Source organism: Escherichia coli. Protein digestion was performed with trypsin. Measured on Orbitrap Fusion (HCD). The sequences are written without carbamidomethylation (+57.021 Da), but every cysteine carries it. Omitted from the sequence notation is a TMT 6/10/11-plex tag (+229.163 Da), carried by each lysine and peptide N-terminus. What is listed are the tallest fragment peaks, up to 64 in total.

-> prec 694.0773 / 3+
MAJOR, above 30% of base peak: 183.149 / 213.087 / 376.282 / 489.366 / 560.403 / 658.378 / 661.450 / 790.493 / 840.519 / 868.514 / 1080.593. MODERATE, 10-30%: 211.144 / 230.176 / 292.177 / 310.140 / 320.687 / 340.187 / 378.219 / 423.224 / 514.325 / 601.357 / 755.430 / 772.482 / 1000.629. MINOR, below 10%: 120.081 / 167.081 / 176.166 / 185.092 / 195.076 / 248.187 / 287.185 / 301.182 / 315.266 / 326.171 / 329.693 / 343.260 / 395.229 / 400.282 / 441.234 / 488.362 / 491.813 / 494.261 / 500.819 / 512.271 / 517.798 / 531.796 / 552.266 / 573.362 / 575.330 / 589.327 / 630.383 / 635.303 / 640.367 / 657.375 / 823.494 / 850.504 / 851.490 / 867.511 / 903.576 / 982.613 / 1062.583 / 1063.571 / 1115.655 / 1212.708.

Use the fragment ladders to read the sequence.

Precursor m/z 694.0773, charge 3+, neutral mass 2079.210 Da.

Starting from water plus a proton (19.018), the y series reads from the C-terminus:
y1 376.282: +357.264 = K(+229.16)
y2 489.366: +113.084 = L/I
y3 560.403: +71.037 = A
y4 661.450: +101.047 = T
y5 790.493: +129.043 = E
y6 903.576: +113.083 = L/I
y7 1000.629: +97.053 = P
y8 1115.655: +115.026 = D
y9 1212.708: +97.053 = P
Gap from the last y ion to MH+: 867.51 = a gap (residues unknown)

b ions, from the N-terminus, starting at a proton (1.007):
b1 343.260: +342.253 = L/I with the terminal +229.16
b2 400.282: +57.022 = G
b3 514.325: +114.043 = N
b4 601.357: +87.032 = S
b5 658.378: +57.021 = G
b6 755.430: +97.052 = P
b7 868.514: +113.084 = L/I
b9 1080.593: +212.079 = a gap, perhaps D + P

Match: IGNSGPLPDPIETAIK, calculated mass 2079.198 Da. Caveat: nothing in these steps tells L from I.

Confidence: 0.99
Ion assignments:
376.282	y1
489.366	y2
560.403	y3
661.450	y4
790.493	y5
903.576	y6
1000.629	y7
500.819	y7^2+
1115.655	y8
1212.708	y9
343.260	b1
400.282	b2
514.325	b3
601.357	b4
658.378	b5
755.430	b6
868.514	b7
1080.593	b9
772.482	y5-18
982.613	y7-18
491.813	y7-18^2+
640.367	b5-18
850.504	b7-18
851.490	b7-17
1062.583	b9-18
1063.571	b9-17
315.266	a1
573.362	a4
630.383	a5
840.519	a7
183.149	PL-28 internal
185.092	PD-28 internal
211.144	PL internal
213.087	PD internal
310.140	PDP internal
326.171	LPD internal
340.187	PIE internal
441.234	PIET internal